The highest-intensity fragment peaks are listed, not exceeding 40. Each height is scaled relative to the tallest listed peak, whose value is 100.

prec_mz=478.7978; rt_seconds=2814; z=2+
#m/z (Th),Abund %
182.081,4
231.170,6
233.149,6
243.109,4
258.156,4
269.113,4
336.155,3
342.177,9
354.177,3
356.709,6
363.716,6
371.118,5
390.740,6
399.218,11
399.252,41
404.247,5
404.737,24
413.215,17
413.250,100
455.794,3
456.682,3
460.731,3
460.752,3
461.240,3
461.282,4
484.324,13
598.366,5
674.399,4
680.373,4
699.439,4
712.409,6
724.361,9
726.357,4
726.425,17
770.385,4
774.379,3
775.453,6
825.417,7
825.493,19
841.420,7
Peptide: TRLINQVL
Assignment confidence: good
Could also be: none found
Formula: C42H77N13O12; Calculated mass: 955.5815 Da; Precursor error: -0.4 ppm; Explained intensity: 55%; Bond coverage: 5 of 7; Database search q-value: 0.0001; Source protein: Short coiled-coil protein (SCOC, Q9UIL1); Order not fixed by the main ion series: T1-R2
Peak annotations: 413.25 is b(7) 2+, 404.74 is b(7)-NH3 2+, 825.49 is b(7), 726.43 is b(6), 484.32 is b(4), 342.18 is NQV internal, 363.72 is b(6) 2+, 231.17 is y(2), 598.37 is b(5), 404.25 is b(7)-H2O 2+, 243.11 is NQ internal, 699.44 is y(6), 258.16 is b(2)

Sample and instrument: Sample origin: Homo sapiens. Conditions of this sample: material: CD34-enriched hematopoietic progenitor cells from mobilized blood; clinical group: benign (no hematological malignancy); extract: HLA class I peptides (W6/32 immunoaffinity); method: nano-LC-MS/MS, Orbitrap Fusion Lumos, CID, positive. No protease step here; the peptides were measured undigested. Peptides were fragmented with CID.